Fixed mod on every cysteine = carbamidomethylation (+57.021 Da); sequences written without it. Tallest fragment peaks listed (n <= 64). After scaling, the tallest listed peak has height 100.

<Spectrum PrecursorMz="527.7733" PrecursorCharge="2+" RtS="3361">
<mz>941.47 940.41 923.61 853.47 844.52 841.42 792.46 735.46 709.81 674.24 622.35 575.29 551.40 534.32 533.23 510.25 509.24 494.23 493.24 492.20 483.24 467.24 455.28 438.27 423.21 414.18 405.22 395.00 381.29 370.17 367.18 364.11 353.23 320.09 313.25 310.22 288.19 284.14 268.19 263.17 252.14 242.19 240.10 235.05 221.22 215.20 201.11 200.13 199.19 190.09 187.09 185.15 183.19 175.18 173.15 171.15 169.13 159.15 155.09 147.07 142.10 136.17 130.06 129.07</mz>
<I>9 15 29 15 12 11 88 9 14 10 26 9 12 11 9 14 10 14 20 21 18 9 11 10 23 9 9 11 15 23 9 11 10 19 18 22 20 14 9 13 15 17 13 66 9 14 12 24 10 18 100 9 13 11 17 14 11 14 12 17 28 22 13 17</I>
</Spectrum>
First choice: MMGLAQLYK [more likely than not] or MMGLAQIYK [less likely]
I/L variants: identical fragment masses.
Measured neutral mass: 1053.532 Da
Peak annotations for the leading candidate: {"129.07": "y1-H2O", "136.17": "Y immonium", "147.07": "y1", "235.05": "a2", "263.17": "b2", "310.22": "y2", "320.09": "b3", "405.22": "y3-H2O or a4", "423.21": "y3", "534.32": "y4-NH3", "551.40": "y4", "622.35": "y5", "735.46": "y6", "792.46": "y7", "923.61": "y8"}

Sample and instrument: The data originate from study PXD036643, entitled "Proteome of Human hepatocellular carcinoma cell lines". Derived from Homo sapiens. Conditions of this sample: run type: fraction series; strain: HCCLM3; material: cultured cells; health: hepatocellular carcinoma; medium: DMEM with 10% fetal bovine serum; extract: whole-cell lysate tryptic peptides, high-pH reversed-phase fractionated; fraction: 1. The protein sample was treated with trypsin for digestion. Fragment spectra were generated by HCD and measured on Q Exactive HF. Fragments were measured at unit resolution, so match them within 0.5 m/z.